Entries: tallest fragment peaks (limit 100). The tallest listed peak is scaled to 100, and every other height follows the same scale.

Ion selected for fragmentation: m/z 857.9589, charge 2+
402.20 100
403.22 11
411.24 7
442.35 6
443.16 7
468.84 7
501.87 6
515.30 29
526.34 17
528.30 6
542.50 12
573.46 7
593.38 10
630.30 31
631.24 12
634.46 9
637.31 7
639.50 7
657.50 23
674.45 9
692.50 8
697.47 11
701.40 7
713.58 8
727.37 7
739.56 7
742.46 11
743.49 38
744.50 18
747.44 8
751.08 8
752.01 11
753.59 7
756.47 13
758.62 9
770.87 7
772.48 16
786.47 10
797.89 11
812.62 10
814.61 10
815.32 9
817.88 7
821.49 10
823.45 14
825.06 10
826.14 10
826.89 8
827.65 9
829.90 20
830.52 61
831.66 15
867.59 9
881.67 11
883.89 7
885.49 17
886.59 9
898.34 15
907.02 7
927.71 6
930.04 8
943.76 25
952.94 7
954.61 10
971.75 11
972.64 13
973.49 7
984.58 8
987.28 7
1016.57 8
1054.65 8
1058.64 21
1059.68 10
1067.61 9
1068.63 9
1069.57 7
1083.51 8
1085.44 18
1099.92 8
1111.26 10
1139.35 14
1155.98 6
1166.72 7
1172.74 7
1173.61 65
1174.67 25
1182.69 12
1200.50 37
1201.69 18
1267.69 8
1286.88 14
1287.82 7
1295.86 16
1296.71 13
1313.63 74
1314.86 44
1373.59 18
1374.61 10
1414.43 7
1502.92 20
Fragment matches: y4 = 402.20, y5 +I = 515.30, y6 +D = 630.30, y7 +L = 743.49, y8 +S = 830.52, y9 +L = 943.76, y10 +D = 1058.64, y11 +D = 1173.61, y12 +L = 1286.88, y13 +S = 1373.59, y14 +E = 1502.92, y14++ = 752.01, b5 = 542.50, b6 +D = 657.50, b7 +D = 772.48, b8 +L = 885.49, b9 +S = 972.64, b10 +L = 1085.44, b11 +D = 1200.50, b12 +I = 1313.63, b4-H2O = 411.24, b6-H2O = 639.50, b8-H2O = 867.59, b9-H2O = 954.61, b10-H2O = 1067.61, b11-H2O = 1182.69, y4 13C = 403.22, y6 13C = 631.24, y7 13C = 744.50, y8 13C = 831.66, b8 13C = 886.59, b9 13C = 973.49, y10 13C = 1059.68, y11 13C = 1174.67, b11 13C = 1201.69, y12 13C = 1287.82, y13 13C = 1374.61
Sequence: IVESLDDLSLDIPSAK, secure, 99%
Mods: none
Calculated mass: 1713.9036 Da
Error: -0.2 ppm
Backbone bonds with an ion: 11 of 15

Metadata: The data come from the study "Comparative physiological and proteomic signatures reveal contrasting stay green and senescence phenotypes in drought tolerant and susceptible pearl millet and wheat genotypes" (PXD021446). The study's record names Triticum aestivum and [Pennisetum] glaucum subsp. monodii. The sample: extract: total protein, SDS-PAGE pre-fractionated, in-gel tryptic digest. Protease for the digest: trypsin. Instrument used: LTQ Orbitrap Elite. Fragmentation used: CID. Expect fragment mass errors of up to 0.5 m/z.